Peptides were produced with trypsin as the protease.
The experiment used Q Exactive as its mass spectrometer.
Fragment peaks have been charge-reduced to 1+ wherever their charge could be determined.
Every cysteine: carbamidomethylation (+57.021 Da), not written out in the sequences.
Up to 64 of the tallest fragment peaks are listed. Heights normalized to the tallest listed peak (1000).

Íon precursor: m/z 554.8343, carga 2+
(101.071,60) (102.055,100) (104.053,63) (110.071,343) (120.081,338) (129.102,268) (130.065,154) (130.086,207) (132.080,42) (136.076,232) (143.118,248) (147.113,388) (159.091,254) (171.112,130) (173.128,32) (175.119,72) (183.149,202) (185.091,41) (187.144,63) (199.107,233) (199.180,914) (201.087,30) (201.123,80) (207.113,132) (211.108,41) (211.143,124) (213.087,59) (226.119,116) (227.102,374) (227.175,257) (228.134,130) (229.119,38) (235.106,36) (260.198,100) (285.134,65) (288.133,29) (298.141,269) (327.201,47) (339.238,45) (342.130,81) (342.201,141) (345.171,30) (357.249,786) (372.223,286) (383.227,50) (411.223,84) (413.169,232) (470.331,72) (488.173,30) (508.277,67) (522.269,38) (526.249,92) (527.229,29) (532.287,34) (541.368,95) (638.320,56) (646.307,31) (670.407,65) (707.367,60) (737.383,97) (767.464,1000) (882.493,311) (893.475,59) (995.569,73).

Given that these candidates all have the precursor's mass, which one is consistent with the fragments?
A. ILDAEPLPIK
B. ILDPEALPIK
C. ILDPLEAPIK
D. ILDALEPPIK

B.

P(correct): 0.99
Ions assigned:
767.46  y7
199.18  a2
357.25  y3
147.11  y1
227.10  internal PE
882.49  y8
298.14  internal PEA
129.10  y1-H2O
227.18  b2
199.11  internal PE-CO
413.17  internal DPEA
130.09  y1-NH3
183.15  internal LP-CO
342.20  b3
211.14  internal LP
260.20  y2
102.06  immonium E
541.37  y5
411.22  internal PEAL
342.13  internal DPE
201.12  internal LD-CO
995.57  y9
470.33  y4
508.28  internal PEALP
670.41  y6
213.09  internal DP
327.20  y6-NH3(2+)
339.24  y3-H2O
185.09  internal DP-CO
229.12  internal LD
201.09  internal EA